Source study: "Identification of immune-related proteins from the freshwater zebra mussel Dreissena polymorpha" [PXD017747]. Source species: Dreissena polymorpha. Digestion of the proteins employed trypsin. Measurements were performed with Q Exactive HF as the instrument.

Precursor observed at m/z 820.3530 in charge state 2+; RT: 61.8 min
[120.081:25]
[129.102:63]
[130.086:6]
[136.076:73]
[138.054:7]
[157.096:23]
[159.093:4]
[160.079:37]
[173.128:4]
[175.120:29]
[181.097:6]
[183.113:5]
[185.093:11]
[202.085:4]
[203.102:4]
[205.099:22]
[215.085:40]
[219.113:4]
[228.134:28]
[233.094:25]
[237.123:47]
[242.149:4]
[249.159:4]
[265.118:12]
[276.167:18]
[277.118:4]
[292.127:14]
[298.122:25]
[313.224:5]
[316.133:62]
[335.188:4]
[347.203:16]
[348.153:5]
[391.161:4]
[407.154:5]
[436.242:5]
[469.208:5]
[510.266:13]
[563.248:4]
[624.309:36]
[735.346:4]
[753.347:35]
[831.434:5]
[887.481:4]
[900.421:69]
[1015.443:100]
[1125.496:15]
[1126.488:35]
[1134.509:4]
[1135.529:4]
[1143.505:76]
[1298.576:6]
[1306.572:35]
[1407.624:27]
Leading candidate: MTTYQDFENYATR
Reliability: very strong, 99%
PTMs: none; Molecular formula: C71H102N18O25S; Theoretical neutral mass: 1638.6984 Da; Explained intensity: 76%; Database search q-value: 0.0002; Protein match: DUF885 domain-containing protein (DPMN_139419, A0A9D4G8J4); Species: Dreissena polymorpha; Observed mass: 1638.691 Da
Fragment assignments:
175.120: y1 +R
276.167: y2 +T
347.203: y3 +A
510.266: y4 +Y
624.309: y5 +N
753.347: y6 +E
900.421: y7 +F
1015.443: y8 +D
1143.505: y9 +Q
1306.572: y10 +Y
1407.624: y11 +T
233.094: b2 +MT
735.346: y6-18
1125.496: y9-18
1126.488: y9-17
563.248: y9-18^2
215.085: b2-18
316.133: b3-18
205.099: a2
185.093: internal TT-18
203.102: internal TT
237.123: internal TY-28
265.118: internal TY
277.118: internal FE
292.127: internal YQ
391.161: internal QDF
407.154: internal YQD
120.081: immonium F
136.076: immonium Y